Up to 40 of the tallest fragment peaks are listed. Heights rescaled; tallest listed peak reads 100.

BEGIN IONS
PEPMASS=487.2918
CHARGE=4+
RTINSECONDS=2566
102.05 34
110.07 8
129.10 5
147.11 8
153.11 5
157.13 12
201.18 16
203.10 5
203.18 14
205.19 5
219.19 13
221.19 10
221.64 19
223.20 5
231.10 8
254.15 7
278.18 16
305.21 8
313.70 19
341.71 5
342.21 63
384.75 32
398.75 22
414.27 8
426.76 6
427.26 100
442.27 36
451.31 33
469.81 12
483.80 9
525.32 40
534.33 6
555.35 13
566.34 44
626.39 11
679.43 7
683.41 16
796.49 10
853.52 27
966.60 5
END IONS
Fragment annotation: 451.31 y1 | 566.34 y2 | 679.43 y3 | 442.27 b1 | 221.64 b1²⁺ | 555.35 b2 | 278.18 b2²⁺ | 626.39 b3 | 313.70 b3²⁺ | 683.41 b4 | 342.21 b4²⁺ | 796.49 b5 | 398.75 b5²⁺ | 853.52 b6 | 427.26 b6²⁺ | 966.60 b7 | 483.80 b7²⁺ | 534.33 b8²⁺ | 525.32 b8-H2O²⁺ | 414.27 a1 | 203.10 int. TE-CO | 231.10 int. TE | 102.05 immonium E | 110.07 immonium H | 305.21 tag ion
Rank 1: [+304.2054]-HLAGLGLTEAIDK[+304.2054]
How sure: confident
PTMs: an iTRAQ 8-plex tag on the N-terminus and an iTRAQ 8-plex tag on K13; Chemical formula: C73[13C]14H148N22[15N]2O25; Bonds covered: 11 of 12; Neutral mass: 1945.138 Da; Stretches of unproven order: E9-A10

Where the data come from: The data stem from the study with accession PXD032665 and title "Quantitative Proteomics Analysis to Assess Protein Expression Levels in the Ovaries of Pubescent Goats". The biological source of the sample is Capra hircus. Sample conditions: strain: Anhui white goat; material: ovary; itraq mix: prepubertal and pubertal ovaries. The protease used was trypsin. The mass spectrometer was Q Exactive HF.